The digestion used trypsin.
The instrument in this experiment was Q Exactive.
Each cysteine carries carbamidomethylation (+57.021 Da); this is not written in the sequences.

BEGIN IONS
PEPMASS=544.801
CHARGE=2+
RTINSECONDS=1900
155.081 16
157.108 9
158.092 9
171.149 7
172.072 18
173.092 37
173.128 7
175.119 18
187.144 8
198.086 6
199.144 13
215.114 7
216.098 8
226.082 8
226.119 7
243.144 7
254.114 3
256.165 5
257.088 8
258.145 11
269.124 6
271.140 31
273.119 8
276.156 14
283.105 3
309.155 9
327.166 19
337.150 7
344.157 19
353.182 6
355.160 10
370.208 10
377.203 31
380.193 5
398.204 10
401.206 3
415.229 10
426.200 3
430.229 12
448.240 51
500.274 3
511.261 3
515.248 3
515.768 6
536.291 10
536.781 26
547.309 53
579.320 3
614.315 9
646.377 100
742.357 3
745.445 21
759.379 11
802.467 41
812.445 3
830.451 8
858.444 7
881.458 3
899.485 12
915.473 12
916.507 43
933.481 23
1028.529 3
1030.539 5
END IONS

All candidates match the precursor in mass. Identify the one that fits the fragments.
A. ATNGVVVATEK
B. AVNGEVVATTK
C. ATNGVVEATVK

It's A: ATNGVVVATEK.

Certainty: 99%
Labelled peaks:
- 276.156: y2 +EK
- 377.203: y3 +T
- 448.240: y4 +A
- 547.309: y5 +V
- 646.377: y6 +V
- 745.445: y7 +V
- 802.467: y8 +G
- 916.507: y9 +N
- 173.092: b2 +AT
- 344.157: b4 +NG
- 258.145: y2-H2O
- 430.229: y4-H2O
- 899.485: y9-NH3
- 500.274: y10-H2O²⁺
- 155.081: b2-H2O
- 269.124: b3-H2O
- 426.200: b5-NH3
- 536.291: parent-NH3²⁺
- 171.149: internal VV-CO
- 172.072: internal NG
- 198.086: internal TN-H2O
- 199.144: internal VV
- 216.098: internal TN
- 256.165: internal GVV
- 271.140: internal NGV
- 273.119: internal TNG
- 370.208: internal NGVV
- 401.206: internal VATE